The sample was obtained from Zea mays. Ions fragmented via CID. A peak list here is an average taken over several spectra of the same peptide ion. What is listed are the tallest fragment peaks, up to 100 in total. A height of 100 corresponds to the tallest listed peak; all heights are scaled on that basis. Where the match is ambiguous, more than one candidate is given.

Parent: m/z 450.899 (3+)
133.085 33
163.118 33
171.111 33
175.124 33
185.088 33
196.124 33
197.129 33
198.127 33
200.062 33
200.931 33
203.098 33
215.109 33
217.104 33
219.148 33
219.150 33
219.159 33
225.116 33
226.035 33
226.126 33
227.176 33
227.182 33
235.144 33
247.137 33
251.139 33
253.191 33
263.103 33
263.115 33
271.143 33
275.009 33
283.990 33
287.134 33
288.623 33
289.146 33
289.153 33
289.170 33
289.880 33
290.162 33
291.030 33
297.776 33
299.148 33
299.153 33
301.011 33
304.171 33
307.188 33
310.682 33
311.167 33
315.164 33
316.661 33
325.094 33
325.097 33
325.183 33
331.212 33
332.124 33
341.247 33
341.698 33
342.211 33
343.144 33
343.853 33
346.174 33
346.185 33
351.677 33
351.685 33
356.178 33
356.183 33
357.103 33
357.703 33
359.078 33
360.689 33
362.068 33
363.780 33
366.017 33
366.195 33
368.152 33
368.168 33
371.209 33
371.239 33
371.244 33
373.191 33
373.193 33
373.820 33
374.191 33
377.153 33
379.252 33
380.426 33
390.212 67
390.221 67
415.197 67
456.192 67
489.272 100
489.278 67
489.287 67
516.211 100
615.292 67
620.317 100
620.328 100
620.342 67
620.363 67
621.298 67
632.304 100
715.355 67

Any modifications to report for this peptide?
No, there is none to report.

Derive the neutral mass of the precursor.
Multiplying (m/z − 1.00728) by 3 gives a neutral mass of 1349.675 Da.

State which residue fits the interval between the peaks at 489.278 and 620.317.
With a residue mass of 131.040, methionine (M) matches the gap of 131.039.

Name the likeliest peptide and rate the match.
FDVGNVVMVTGGR
Posterior probability: 99%

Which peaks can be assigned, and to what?
175.124: y1; 289.170: y3; 390.212: y4; 489.278: y5; 620.317: y6; 263.103: b2; 632.304: b6; 215.109: y2-NH3; 373.191: y4-NH3; 351.685: y7-NH3²⁺; 516.211: b5-NH3; 615.292: b6-NH3

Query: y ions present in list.
y1, y3, y4, y5 and y6.